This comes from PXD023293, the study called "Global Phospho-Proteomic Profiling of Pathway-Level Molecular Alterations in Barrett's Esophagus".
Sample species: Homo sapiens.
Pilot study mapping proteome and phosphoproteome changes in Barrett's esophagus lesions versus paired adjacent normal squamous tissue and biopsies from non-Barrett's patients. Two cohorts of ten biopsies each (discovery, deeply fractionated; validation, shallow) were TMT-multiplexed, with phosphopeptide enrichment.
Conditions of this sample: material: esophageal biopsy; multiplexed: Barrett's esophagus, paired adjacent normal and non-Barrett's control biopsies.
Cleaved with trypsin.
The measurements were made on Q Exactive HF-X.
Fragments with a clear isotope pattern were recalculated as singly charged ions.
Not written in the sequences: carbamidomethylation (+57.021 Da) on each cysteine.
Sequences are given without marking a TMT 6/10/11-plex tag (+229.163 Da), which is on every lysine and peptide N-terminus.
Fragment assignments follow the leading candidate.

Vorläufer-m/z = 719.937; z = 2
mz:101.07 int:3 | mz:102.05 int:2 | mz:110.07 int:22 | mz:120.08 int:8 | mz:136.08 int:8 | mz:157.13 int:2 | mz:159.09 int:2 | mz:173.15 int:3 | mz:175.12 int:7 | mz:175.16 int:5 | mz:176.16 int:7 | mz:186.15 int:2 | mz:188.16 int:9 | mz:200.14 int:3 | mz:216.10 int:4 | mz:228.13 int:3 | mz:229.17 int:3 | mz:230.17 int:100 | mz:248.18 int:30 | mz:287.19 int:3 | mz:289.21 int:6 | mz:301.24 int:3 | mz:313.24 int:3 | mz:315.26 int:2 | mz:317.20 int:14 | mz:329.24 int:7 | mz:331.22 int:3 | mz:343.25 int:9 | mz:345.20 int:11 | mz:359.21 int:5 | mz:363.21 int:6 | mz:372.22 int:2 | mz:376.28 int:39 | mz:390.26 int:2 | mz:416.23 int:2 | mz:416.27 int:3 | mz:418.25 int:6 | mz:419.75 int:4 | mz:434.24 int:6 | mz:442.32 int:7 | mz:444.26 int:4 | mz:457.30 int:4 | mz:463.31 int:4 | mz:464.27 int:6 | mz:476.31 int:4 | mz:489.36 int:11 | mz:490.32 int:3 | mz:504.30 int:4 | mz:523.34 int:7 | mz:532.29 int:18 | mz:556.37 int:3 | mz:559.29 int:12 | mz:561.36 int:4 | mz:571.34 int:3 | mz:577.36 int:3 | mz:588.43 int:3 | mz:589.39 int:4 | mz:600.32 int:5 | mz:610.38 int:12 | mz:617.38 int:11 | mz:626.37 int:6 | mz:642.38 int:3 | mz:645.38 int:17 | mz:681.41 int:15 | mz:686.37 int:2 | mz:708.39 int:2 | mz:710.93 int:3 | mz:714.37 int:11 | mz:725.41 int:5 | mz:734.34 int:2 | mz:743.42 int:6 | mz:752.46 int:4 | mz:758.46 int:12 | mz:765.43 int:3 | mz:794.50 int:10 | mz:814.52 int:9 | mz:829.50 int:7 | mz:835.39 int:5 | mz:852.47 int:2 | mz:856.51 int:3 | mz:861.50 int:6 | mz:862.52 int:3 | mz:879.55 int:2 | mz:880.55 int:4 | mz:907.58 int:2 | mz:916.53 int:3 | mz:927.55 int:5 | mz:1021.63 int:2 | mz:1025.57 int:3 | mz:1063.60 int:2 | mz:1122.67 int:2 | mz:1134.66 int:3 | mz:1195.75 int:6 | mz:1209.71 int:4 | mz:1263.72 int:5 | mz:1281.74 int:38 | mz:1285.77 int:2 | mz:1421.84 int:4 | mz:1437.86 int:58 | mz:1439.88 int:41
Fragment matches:
376.28 → y1
523.34 → y2
610.38 → y3
681.41 → y4
794.50 → y5
907.58 → y6
1021.63 → y7
1122.67 → y8
317.20 → b1
418.25 → b2
532.29 → b3
645.38 → b4
758.46 → b5
829.50 → b6
916.53 → b7
1063.60 → b8
289.21 → a1
390.26 → a2
504.30 → a3
617.38 → a4
710.93 → precursor-H2O++
120.08 → immonium F
230.17 → cleaved tag
Suggested sequence: STNIIASFK
Certainty: almost certain, 99%
PTMs: only the fixed ones; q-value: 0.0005; From protein: Potassium-transporting ATPase alpha chain 1 (ATP4A, P20648); Protein positions: 165-173; Precursor neutral mass: 1437.859 Da; Residues whose order the peaks leave open: none